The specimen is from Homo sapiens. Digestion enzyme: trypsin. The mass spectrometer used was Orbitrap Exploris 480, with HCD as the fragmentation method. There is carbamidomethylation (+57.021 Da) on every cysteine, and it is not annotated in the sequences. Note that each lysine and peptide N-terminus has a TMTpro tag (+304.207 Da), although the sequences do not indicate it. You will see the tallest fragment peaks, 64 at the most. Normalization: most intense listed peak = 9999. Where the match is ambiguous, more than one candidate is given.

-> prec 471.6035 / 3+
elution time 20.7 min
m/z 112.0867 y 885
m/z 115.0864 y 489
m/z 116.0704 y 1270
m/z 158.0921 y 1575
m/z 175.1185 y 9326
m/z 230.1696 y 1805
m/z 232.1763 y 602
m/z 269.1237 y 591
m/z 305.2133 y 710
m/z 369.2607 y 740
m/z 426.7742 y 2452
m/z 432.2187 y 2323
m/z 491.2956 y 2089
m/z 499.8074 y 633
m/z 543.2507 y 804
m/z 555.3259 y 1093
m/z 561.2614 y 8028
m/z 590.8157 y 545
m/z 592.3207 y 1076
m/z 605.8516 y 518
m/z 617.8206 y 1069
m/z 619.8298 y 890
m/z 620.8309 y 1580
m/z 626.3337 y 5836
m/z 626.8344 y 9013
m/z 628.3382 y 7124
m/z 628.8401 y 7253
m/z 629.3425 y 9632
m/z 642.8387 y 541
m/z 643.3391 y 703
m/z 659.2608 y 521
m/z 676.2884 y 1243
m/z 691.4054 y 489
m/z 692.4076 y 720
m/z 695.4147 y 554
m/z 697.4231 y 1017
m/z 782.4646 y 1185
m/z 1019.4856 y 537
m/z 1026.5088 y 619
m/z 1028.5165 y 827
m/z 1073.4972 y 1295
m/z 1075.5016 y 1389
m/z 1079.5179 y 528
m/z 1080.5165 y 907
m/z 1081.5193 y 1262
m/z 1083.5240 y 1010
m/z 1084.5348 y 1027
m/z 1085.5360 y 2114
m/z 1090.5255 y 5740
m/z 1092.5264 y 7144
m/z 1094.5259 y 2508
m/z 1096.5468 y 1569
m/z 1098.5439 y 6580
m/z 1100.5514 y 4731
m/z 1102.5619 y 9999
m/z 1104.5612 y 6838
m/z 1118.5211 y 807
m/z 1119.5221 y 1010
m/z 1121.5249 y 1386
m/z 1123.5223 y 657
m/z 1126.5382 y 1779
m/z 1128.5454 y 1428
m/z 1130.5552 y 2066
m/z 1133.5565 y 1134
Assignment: KDEAGER
Conf.: 99%
Molecular formula: C47[13C]14H103N13[15N]4O20 | Bonds covered: 5 of 6 | Protein match: Polyamine-modulated factor 1-binding protein 1 (PMFBP1, Q8TBY8) | Residues: 2-8 | Taxon: Homo sapiens | Neutral mass: 1411.789 Da
Interpreted peaks:
  175.1185 y1
  432.2187 y4
  561.2614 y5
  676.2884 y6
  369.2607 b1^2
  426.7742 b2^2
  491.2956 b3^2
  555.3259 b5^2
  158.0921 y1-17
  543.2507 y5-18
  659.2608 y6-17
  112.0867 imm. R-17
  305.2133 tag ion